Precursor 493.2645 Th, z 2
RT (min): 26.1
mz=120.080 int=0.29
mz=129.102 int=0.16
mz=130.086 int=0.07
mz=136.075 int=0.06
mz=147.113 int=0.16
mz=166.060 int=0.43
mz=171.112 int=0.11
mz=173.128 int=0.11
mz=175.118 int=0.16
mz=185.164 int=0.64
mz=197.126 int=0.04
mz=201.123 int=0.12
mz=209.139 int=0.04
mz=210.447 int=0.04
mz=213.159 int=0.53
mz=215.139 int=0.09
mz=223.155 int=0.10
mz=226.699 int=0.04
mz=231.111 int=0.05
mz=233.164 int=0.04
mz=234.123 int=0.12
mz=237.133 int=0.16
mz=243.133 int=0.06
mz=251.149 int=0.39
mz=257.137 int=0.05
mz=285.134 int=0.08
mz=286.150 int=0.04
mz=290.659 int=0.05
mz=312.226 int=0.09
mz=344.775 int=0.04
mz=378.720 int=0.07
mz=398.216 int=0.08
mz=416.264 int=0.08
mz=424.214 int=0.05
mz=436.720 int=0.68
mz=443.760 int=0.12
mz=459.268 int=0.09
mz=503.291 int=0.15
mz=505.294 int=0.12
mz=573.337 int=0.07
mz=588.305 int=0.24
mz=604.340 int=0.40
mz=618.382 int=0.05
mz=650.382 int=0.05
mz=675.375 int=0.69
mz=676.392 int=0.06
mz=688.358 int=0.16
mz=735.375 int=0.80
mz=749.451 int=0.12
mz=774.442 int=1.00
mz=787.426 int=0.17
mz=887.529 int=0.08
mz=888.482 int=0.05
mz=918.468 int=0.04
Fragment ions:
120.080 → Imm-F
175.118 → y1
223.155 → a2
251.149 → b2
398.216 → b3
436.720 → y7^2+
459.268 → y4
588.305 → y5
735.375 → y6
Best candidate: IHFEGLNR
Confidence: 99%
Mods: none; Monoisotopic mass: 984.5141 Da; Share of listed intensity explained: 29%; Cleavages seen: 5 of 7; Protein: Nuclear Pore complex Protein (npp-3, Q21436); Protein's organism: Caenorhabditis elegans; Neutral mass: 984.514 Da; Residues the ladder does not order: G5-N7

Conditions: Sample species: Caenorhabditis elegans. The sample: material: embryos; treatment: heat stress (26 °C); extract: GFP-Trap immunoprecipitation. Digested with trypsin. MS2 spectra: HCD, acquired on Orbitrap Exploris 480.